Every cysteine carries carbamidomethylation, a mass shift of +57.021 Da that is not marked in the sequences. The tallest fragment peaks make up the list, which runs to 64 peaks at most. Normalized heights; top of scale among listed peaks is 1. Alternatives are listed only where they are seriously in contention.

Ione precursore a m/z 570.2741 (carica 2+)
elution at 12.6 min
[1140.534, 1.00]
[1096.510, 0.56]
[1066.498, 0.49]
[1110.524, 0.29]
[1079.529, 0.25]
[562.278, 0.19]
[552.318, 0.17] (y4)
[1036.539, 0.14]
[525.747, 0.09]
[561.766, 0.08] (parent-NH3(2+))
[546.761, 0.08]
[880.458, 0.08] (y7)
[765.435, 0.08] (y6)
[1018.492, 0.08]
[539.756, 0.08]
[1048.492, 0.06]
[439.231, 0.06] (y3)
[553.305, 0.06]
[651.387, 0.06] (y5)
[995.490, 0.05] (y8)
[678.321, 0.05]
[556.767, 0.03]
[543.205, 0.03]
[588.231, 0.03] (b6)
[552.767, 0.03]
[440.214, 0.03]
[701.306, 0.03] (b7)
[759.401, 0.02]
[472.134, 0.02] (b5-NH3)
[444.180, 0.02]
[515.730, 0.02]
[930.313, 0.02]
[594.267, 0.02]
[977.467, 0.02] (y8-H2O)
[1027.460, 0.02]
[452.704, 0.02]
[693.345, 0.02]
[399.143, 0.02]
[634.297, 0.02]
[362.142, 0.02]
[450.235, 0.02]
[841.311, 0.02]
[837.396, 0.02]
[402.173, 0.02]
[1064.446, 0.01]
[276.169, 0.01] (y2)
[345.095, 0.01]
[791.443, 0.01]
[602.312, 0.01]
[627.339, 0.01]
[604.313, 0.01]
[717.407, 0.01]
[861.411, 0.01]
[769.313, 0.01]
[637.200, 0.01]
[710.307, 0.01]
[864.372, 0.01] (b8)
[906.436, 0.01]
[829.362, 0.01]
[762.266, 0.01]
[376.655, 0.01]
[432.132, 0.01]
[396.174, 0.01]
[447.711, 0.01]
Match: GSDDNVIYTR (0.99)
Modifications: none
Chemical formula: C47H74N14O19
Cleavages seen: 7 of 9
Neutral mass: 1138.534 Da
Order taken from the database: G1-S2, T9-R10

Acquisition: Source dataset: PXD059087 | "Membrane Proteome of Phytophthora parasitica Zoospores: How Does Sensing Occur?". organism=Phytophthora nicotianae. Experimental condition: material: zoospore flagella membrane fraction; time: zoospore stage; medium: V8 liquid medium, then 2% water agar for 7 days, zoospores released in water; extract: membrane-enriched (Mem-PER), SDS-PAGE gel band in-gel tryptic digest. Proteins were digested with trypsin. The instrument used was timsTOF Pro.